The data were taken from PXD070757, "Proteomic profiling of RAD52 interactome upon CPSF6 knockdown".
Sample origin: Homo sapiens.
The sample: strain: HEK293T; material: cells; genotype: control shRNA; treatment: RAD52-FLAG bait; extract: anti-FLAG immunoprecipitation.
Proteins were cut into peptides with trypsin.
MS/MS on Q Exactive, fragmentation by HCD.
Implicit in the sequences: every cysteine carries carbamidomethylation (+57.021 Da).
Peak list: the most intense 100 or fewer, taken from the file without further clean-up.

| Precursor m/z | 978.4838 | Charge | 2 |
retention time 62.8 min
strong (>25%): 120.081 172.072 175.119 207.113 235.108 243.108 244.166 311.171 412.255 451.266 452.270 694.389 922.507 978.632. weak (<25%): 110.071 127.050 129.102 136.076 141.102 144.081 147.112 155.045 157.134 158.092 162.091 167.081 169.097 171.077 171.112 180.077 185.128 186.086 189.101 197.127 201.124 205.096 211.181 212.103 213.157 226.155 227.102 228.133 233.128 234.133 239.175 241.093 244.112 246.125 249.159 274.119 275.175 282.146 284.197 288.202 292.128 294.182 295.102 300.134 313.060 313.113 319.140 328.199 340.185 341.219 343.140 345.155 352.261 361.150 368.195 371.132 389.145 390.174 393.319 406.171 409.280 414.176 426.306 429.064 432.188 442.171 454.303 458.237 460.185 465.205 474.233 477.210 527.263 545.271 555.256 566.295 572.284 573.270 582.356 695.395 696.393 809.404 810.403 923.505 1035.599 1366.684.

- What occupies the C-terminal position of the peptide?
  It is arginine (R).

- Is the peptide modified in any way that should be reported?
  The answer is no.

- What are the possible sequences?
  SFGNALGNCILDKDYLR
Estimated probability: 0.99
Also possible: none

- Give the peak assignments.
  175.12 (y1) | 288.20 (y2) | 451.27 (y3) | 566.30 (y4) | 694.39 (y5) | 809.40 (y6) | 922.51 (y7) | 1035.60 (y8) | 1366.68 (y11) | 235.11 (b2) | 292.13 (b3) | 406.17 (b4) | 477.21 (b5) | 158.09 (y1-NH3) | 274.12 (b3-H2O) | 389.15 (b4-NH3) | 460.19 (b5-NH3) | 572.28 (b6-H2O) | 573.27 (b6-NH3) | 207.11 (a2) | 157.13 (internal AL-CO) | 171.11 (internal LG) | 172.07 (internal GN) | 185.13 (internal AL) | 186.09 (internal NA) | 205.10 (internal FG) | 243.11 (internal GNA) | 319.14 (internal FGN) | 390.17 (internal FGNA) | 120.08 (immonium F) | 136.08 (immonium Y) | 244.11 (internal GNA isotope) | 452.27 (y3 isotope) | 695.40 (y5 isotope) | 696.39 (y5 2nd isotope) | 810.40 (y6 isotope) | 923.51 (y7 isotope)

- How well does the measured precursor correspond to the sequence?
  -2.1 ppm, based on a calculated m/z of 978.4858.

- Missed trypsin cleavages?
  1, C-terminal to K13.

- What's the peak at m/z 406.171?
  m/z 406.171: b4, the first 4 residues (SFGN), charge 1+.

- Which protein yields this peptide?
  DNA repair protein RAD52 homolog (RAD52, P43351), residues 157 to 173.